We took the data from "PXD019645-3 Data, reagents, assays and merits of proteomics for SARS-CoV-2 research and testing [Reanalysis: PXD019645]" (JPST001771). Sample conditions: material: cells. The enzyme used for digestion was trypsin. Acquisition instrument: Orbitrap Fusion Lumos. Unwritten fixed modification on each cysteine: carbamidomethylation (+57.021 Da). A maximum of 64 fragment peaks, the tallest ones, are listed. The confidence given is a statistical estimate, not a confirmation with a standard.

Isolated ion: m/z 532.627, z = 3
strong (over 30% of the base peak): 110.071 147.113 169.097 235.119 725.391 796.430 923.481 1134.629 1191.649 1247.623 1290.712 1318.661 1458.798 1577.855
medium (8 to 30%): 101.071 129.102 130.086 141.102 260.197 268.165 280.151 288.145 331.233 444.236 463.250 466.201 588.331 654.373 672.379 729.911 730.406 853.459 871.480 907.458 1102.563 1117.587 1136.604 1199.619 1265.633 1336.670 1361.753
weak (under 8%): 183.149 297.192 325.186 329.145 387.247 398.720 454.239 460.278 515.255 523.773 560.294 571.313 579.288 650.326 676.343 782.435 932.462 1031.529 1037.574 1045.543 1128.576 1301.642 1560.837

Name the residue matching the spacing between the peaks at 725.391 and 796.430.
Gap of 71.039 observed, consistent with residue mass 71.037 for alanine (A).

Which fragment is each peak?
- 147.113: y1
- 260.197: y2
- 331.233: y3
- 460.278: y4
- 588.331: y5
- 725.391: y6
- 796.430: y7
- 398.720: y7^2
- 1037.574: y9
- 1134.629: y10
- 1191.649: y11
- 1290.712: y12
- 1361.753: y13
- 1458.798: y14
- 729.911: y14^2
- 235.119: b2
- 280.151: b6^2
- 672.379: b7
- 871.480: b9
- 1136.604: b11
- 1265.633: b12
- 1336.670: b13
- 129.102: y1-18
- 130.086: y1-17
- 571.313: y5-17
- 907.458: y8-17
- 454.239: y8-17^2
- 1117.587: y10-17
- 288.145: b3-18
- 444.236: b5-18
- 654.373: b7-18
- 782.435: b8-18
- 853.459: b9-18
- 560.294: b11-17^2
- 1247.623: b12-18
- 1318.661: b13-18
- 141.102: PA-28 internal
- 169.097: PA internal
- 268.165: PAV internal
- 325.186: PAVG internal
- 329.145: QEA internal
- 466.201: AHQE internal
- 101.071: immonium Q
- 110.071: immonium H
- 730.406: y14^2+i

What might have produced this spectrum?
HPAVGPIQAHQEALK
Confidence in the match: 99%

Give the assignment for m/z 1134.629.
The identity of the m/z 1134.629 peak is y10: the last 10 residues (PIQAHQEALK), charge 1+.

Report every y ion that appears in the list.
y1, y2, y3, y4, y5, y6, y7, y9, y10, y11, y12, y13 and y14.